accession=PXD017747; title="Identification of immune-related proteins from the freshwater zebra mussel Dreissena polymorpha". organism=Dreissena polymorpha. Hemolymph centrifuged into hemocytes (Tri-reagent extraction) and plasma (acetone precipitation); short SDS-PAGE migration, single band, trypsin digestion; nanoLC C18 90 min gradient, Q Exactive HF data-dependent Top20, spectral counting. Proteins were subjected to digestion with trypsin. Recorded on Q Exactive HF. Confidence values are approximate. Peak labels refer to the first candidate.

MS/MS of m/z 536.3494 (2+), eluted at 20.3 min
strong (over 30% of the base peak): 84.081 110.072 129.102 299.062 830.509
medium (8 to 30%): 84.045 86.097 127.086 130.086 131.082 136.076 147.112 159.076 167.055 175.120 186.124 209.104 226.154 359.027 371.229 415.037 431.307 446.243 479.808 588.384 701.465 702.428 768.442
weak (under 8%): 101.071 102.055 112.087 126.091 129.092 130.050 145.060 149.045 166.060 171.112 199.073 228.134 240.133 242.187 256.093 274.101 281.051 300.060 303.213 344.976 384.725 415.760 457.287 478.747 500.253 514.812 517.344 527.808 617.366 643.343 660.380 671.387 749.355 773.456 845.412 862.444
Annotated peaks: 84.045 (imm E-H2O) | 84.081 (imm K-NH3) | 86.097 (imm L/I) | 102.055 (imm E) | 112.087 (imm R-NH3) | 129.102 (y1-H2O) | 130.086 (y1-NH3) | 147.112 (y1) | 242.187 (b2) | 303.213 (y2) | 371.229 (b3) | 415.760 (y7²⁺) | 479.808 (y8²⁺) | 517.344 (y4) | 588.384 (y5) | 701.465 (y6) | 830.509 (y7)
Suggested sequence: IKELAITRK [almost certain, 99%]
PTMs: none | Intensity explained: 43% | Bond coverage: 7 of 8 | Observed mass: 1070.684 Da | Residues the ladder does not order: I6-T7